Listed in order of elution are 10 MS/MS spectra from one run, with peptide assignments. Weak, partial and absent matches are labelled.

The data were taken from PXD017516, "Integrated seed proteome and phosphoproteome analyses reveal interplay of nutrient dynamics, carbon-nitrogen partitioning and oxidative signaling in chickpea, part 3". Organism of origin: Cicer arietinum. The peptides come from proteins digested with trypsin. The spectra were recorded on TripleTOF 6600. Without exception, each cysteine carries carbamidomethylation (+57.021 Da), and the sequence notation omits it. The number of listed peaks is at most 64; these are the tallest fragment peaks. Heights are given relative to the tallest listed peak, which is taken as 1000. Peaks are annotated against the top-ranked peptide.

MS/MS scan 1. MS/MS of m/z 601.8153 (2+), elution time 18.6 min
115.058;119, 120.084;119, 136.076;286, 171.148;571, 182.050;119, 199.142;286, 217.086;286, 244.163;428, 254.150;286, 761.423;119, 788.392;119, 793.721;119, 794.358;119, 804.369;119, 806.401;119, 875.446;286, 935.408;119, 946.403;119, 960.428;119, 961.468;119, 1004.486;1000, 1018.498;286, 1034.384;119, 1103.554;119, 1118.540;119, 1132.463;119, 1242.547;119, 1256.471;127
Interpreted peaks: y2 244.163, y8 875.446, y9 1004.486, y10 1103.554, b2 199.142, a2 171.148
Candidates:
  VVENDSTTLPK [0.85]
Precursor mass error: -2.5 ppm
Bonds covered: 4 of 10
Protein match: Protein CDI (LOC101495618, A0A1S2YX82)
Organism: Cicer arietinum
Stretches of unproven order: N4-L9, P10-K11

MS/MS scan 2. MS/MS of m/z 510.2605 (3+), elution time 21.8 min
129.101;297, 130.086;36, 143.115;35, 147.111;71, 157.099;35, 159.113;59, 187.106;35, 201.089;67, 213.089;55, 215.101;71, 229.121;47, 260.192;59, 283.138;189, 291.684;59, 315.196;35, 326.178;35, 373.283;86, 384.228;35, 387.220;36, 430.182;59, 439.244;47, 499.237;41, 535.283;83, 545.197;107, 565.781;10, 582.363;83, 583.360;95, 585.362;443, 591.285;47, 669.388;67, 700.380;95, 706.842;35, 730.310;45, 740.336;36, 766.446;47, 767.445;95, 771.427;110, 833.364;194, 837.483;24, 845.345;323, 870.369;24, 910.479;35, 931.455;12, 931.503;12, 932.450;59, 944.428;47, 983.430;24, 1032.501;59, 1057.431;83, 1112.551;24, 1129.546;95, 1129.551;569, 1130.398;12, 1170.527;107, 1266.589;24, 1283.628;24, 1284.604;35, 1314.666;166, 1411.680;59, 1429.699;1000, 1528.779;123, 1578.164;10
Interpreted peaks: none made
Candidates: none found

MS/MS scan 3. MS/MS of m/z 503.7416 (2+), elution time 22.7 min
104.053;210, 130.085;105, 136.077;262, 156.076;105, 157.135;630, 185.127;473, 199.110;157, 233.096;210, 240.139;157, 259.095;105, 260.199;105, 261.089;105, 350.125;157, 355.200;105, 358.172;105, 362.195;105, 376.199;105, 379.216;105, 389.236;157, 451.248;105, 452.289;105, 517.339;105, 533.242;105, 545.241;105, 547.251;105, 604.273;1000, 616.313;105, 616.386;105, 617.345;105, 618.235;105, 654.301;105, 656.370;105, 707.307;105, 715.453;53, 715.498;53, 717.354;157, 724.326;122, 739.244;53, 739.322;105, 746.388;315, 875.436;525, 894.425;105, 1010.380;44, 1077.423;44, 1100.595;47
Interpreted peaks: y5 617.345, y6 746.388, y7 875.436, b2 261.089, y1-NH3 130.085, a2 233.096, imm M 104.053
Candidates:
  MEELLDEK [0.70]
  MEELDLEK [0.05]

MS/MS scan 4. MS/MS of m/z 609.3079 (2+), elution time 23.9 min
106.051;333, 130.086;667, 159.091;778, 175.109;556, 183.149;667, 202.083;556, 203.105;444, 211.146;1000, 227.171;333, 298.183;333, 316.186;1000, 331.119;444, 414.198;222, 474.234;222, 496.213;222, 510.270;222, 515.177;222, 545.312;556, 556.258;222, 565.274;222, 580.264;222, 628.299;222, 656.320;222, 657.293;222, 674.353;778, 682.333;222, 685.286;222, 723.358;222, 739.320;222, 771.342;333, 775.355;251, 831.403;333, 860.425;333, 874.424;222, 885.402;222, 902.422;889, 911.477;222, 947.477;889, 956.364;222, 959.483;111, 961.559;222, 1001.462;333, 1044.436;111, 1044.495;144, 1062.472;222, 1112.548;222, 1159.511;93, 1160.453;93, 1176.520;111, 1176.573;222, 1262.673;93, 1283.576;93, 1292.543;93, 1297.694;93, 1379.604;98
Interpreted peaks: none made
Candidates: not identified

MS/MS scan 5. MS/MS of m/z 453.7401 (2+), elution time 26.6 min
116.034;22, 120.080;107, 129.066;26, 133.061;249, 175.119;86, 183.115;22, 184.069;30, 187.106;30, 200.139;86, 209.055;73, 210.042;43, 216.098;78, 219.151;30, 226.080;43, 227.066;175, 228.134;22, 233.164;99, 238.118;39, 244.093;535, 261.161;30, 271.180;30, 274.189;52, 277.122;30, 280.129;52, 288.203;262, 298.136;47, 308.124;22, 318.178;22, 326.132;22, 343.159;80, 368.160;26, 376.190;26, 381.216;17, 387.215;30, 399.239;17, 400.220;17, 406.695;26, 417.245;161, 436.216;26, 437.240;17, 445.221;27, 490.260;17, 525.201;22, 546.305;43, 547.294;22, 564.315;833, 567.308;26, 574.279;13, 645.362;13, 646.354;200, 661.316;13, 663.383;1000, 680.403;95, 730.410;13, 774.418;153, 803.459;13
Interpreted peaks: y1 175.119, y2 288.203, y3 417.245, y4 564.315, y5 663.383, b2 244.093, b3 343.159, y2-NH3 271.180, y3-H2O 399.239, y3-NH3 400.220, y4-H2O 546.305, y4-NH3 547.294, y5-NH3 646.354, y6-NH3 774.418, y6-H2O²⁺ 387.215, b2-H2O 226.080, b2-NH3 227.066, b3-NH3 326.132, a2 216.098, parent-NH3²⁺ 445.221, int(QV-CO) 200.139, int(QV) 228.134, int(VFE) 376.190, imm F 120.080
Candidates:
  DQVFELR [0.90]
Precursor mass error: +5.5 ppm
Bonds covered: 5 of 6
Protein match: GDSL esterase/lipase At3g27950 isoform X2 (LOC101501123, A0A1S2XJS2)
Organism: Cicer arietinum
Stretches of unproven order: D1-Q2

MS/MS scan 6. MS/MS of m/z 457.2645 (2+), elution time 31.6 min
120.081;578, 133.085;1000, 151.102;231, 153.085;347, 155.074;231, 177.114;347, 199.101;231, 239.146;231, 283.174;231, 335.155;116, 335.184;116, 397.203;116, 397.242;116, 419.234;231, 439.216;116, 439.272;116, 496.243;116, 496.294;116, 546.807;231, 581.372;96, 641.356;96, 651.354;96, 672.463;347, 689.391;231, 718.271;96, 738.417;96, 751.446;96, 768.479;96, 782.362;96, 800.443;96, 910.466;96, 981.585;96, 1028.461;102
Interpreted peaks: none made
Candidates: unidentified

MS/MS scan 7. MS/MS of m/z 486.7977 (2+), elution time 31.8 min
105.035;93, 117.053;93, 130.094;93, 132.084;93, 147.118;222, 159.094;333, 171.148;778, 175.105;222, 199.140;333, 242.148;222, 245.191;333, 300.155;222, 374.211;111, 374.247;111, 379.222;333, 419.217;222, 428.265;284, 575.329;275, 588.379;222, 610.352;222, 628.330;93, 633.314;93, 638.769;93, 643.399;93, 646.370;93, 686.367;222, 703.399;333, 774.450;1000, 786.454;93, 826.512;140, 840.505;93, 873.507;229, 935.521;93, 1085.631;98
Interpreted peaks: y3 374.247, y5 588.379, y6 774.450, y7 873.507, b2 199.140, y6-NH3²⁺ 379.222, y7-H2O²⁺ 428.265, a2 171.148, imm W 159.094
Candidates:
  VVWTLNLK [0.50]

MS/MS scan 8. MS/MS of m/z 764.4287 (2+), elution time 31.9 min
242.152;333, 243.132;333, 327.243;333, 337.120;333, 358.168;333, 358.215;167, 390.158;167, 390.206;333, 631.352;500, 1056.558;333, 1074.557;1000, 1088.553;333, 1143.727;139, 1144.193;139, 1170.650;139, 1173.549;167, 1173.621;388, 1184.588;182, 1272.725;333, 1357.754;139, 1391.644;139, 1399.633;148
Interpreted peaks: y7 631.352, y11 1074.557, y12 1173.621, y14 1357.754, b3 242.152, y11-H2O 1056.558
Candidates:
  VAALVNDTIGTLAGGR [0.90]
Precursor mass error: +0.8 ppm
Bonds covered: 5 of 15
Protein match: Phosphotransferase (LOC101513398, A0A1S2YE53)
Organism: Cicer arietinum
Stretches of unproven order: V1-A2, N6-I9, G10-R16

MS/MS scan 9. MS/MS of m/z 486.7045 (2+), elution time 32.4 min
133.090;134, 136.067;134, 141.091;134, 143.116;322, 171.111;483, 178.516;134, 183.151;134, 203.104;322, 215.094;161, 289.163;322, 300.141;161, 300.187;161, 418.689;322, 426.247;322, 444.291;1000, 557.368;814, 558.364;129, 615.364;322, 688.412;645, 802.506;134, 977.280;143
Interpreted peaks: none made
Candidates: not identified

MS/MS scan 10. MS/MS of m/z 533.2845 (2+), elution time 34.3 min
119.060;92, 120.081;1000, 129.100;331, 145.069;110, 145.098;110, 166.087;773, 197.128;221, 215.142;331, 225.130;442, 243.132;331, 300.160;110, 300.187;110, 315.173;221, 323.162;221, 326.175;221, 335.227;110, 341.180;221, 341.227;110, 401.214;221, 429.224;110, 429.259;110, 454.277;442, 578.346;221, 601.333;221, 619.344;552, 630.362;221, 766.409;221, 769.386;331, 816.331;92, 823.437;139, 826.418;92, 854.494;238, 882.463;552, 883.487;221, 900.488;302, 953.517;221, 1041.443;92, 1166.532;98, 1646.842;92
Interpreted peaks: none made
Candidates: none found